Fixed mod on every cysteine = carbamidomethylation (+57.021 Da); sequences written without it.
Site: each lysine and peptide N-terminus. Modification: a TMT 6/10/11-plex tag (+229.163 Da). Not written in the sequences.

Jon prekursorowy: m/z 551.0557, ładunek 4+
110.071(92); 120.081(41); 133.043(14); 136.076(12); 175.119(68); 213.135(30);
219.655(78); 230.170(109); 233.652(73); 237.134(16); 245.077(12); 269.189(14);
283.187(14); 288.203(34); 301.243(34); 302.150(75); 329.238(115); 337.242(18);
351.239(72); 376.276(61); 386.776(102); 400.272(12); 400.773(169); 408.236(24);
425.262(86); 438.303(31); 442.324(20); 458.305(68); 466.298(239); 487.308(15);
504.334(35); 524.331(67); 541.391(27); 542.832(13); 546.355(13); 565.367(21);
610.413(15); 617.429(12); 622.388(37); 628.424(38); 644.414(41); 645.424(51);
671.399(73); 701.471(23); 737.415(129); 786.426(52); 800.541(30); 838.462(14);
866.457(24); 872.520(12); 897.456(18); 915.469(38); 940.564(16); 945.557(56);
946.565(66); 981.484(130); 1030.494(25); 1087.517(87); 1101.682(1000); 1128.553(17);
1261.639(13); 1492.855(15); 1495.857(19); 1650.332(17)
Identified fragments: y1 = 376.276; y2 = 504.334; y10 = 1261.639; b1 = 329.238; b2 = 442.324; b3 = 541.391; b4 = 628.424; b7 = 940.564; y2-NH3 = 487.308; b4-H2O = 610.413; a1 = 301.243; imm(C(cam)) = 133.043; tag ion = 230.170
Ranked matches: {"VLVSPTNPPGATSSCQK": "90%"}
Mods: only the fixed ones
Elemental formula: C89[13C]8H163N23[15N]2O30S
Calculated mass: 2200.1927 Da
Order taken from the database: P5-N7, P8-C15

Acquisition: Source organism: Homo sapiens. Conditions of this sample: material: esophageal biopsy; multiplexed: Barrett's esophagus, paired adjacent normal and non-Barrett's control biopsies. Digested with trypsin. Run on Q Exactive HF-X. Fragments with a clear isotope pattern were recalculated as singly charged ions.